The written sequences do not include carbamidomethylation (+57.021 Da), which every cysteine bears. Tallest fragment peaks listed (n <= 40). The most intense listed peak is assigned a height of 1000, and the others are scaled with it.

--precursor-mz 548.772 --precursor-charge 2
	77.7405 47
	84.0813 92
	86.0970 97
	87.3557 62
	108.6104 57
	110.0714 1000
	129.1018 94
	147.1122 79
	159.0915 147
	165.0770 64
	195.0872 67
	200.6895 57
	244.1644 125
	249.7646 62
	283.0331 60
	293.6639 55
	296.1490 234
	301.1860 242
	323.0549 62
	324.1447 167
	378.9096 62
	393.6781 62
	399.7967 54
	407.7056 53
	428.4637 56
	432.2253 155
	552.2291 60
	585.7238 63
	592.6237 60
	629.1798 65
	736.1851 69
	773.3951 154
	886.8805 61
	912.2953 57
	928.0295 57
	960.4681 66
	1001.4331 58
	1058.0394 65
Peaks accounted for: 147.1122 = y1 +K, 244.1644 = y2 +P, 301.1860 = y3 +G, 432.2253 = y4 +M, 773.3951 = y8, 324.1447 = b2 +HW, 552.2291 = b5 +GGN, 129.1018 = y1-H2O, 296.1490 = a2, 84.0813 = imm(K-NH3), 86.0970 = imm(L/I), 110.0714 = imm(H), 159.0915 = imm(W)
Peptide call: HWGGNIMGPK (prob. 0.99)
Modified residues: none
Chemical formula: C49H73N15O12S
Share of listed intensity explained: 64%
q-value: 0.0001
Stretches of unproven order: H1-W2, G3-N5

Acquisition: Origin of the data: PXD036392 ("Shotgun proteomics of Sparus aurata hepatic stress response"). The sample was taken from Sparus aurata. Experimental condition: material: liver; trial: hypoxia; time: 48 h. For digestion, trypsin was used. Acquisition was done on Q Exactive.